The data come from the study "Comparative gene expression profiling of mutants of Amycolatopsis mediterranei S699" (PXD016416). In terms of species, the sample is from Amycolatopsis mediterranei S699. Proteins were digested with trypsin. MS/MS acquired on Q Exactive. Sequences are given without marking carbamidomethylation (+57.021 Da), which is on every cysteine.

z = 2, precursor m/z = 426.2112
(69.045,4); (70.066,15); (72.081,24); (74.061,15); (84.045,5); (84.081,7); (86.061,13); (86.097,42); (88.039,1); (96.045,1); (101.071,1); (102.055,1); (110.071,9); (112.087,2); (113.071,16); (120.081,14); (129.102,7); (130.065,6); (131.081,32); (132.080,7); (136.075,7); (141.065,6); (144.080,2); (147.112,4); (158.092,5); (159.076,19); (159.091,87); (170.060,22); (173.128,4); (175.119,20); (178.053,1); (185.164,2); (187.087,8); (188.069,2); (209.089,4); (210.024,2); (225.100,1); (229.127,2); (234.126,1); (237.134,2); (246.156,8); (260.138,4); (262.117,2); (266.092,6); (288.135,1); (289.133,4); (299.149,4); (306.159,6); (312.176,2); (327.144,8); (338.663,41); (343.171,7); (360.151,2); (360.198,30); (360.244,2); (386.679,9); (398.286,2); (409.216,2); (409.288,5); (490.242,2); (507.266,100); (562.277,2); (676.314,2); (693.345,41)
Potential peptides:
1. GTWFNAR (0.99)
Molecular formula: C39H54N12O10
Precursor error: -0.9 ppm
Intensity explained: 63%
Protein: TNT domain-containing protein (RAM_04180, A0A9R0U693)
Organism: Amycolatopsis mediterranei
Stretches of unproven order: G1-T2
Marked peaks: 74.061 is Imm-T, 112.087 is Imm-R-NH3, 120.081 is Imm-F, 131.081 is a2, 141.065 is b2-H2O, 158.092 is y1-NH3, 159.076 is b2, 159.091 is Imm-W, 175.119 is y1, 229.127 is y2-NH3, 246.156 is y2, 260.138 is int(TW-CO), 262.117 is int(FN), 288.135 is int(TW), 327.144 is b3-H2O, 338.663 is y5-NH3(2+), 343.171 is y3-NH3, 360.198 is y3, 490.242 is y4-NH3, 507.266 is y4, 676.314 is y5-NH3, 693.345 is y5